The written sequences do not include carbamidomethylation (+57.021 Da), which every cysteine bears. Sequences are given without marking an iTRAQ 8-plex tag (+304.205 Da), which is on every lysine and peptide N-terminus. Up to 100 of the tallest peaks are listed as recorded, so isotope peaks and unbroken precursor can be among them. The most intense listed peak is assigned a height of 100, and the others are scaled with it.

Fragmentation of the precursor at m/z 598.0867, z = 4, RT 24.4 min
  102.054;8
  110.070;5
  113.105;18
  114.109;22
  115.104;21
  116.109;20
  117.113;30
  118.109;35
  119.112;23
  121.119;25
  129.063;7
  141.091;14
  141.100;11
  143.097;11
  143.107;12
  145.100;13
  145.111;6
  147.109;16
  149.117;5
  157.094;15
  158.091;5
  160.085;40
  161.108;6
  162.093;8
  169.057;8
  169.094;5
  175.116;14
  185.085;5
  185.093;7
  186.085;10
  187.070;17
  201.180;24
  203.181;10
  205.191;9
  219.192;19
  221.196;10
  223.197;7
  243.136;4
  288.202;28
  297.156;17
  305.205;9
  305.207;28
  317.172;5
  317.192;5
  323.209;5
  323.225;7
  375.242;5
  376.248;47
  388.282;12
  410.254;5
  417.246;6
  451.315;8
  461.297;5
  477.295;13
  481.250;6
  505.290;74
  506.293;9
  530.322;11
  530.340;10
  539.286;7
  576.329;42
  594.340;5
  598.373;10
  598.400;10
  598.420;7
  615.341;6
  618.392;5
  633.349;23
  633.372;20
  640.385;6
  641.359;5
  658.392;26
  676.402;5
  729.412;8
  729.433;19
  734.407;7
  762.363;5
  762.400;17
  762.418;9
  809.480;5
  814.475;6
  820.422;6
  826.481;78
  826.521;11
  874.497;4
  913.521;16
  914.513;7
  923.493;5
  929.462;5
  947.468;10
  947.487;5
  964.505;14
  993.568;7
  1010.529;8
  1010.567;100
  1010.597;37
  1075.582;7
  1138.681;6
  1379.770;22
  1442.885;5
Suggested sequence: AEAGEGQKPSPAQLELR, probability 99%
Elemental formula: C89[13C]14H173N29[15N]2O33
Precursor error: -1.9 ppm
Explained intensity: 59%
Source protein: Pyridoxal kinase (Pdxk, Q8K183)
Species: Mus musculus
Observed mass: 2388.318 Da
Residues the ladder does not order: G6-Q7
Peak annotations: 175.116 is y1 +R | 288.202 is y2 +L | 417.246 is y3 +E | 530.322 is y4 +L | 658.392 is y5 +Q | 729.433 is y6 +A | 826.481 is y7 +P | 913.521 is y8 +S | 1010.567 is y9 +P | 1442.885 is y10 +K | 814.475 is y12^2 +GQ | 376.248 is b1 +A | 505.290 is b2 +E | 576.329 is b3 +A | 633.349 is b4 +G | 762.400 is b5 +E | 947.468 is b7 +GQ | 1379.770 is b8 +K | 158.091 is y1-17 | 640.385 is y5-18 | 641.359 is y5-17 | 615.341 is b4-18 | 929.462 is b7-18 | 477.295 is a2 | 185.093 is PS internal | 186.085 is GQ internal | 187.070 is GE internal | 243.136 is LE internal | 297.156 is PAQ internal | 539.286 is PAQLE internal | 102.054 is Imm-E | 113.105 is tag reporter | 114.109 is tag reporter | 115.104 is tag reporter | 116.109 is tag reporter | 117.113 is tag reporter | 118.109 is tag reporter | 119.112 is tag reporter | 121.119 is tag reporter | 506.293 is b2 isotope

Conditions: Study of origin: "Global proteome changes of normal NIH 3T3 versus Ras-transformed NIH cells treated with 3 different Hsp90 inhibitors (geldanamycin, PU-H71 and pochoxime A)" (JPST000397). organism=Mus musculus. Conditions of this sample: material: cultured fibroblast cells; time: 24 h treatment; medium: DMEM with 10% fetal bovine serum; mixed in run: normal NIH-3T3 and Ras-transformed NIH-3T3 cells treated with vehicle (DMSO), geldanamycin, PU-H71 or pochoxime A. Proteolysis was carried out with trypsin. Spectra from TripleTOF 5600.